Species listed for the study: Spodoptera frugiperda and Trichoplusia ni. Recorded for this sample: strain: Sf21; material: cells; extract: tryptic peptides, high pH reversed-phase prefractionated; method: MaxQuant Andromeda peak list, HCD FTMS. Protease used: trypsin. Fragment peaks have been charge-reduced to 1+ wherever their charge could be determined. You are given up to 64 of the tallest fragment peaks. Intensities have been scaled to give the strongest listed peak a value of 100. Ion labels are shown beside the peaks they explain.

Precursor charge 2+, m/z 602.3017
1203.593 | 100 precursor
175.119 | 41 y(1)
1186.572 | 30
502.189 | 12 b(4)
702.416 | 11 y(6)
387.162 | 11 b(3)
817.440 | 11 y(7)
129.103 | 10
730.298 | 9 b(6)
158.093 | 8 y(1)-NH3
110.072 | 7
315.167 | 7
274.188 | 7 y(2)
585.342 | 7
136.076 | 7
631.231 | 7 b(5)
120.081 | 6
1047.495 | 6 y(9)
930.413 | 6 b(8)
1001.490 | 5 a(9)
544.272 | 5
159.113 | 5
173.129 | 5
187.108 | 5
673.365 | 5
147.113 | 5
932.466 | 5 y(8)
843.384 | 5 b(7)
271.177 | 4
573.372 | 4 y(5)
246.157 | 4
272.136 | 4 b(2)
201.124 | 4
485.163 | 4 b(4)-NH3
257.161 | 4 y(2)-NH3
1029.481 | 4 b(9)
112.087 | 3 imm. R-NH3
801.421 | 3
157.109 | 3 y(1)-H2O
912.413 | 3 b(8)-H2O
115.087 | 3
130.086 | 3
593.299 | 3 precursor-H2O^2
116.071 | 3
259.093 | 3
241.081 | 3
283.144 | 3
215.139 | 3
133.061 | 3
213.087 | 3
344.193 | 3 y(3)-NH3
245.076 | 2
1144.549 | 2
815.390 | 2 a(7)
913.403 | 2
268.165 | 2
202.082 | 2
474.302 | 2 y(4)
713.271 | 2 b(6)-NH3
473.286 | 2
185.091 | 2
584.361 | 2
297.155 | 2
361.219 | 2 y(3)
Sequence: RDDDEVLSVR
Match confidence: 0.99
Alternative assignments: nothing close
Modifications: none; Calculated mass: 1202.5891 Da; Share of listed intensity explained: 63%; Bonds covered: 9 of 9; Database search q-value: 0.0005; Observed mass: 1202.589 Da; Residues the ladder does not order: none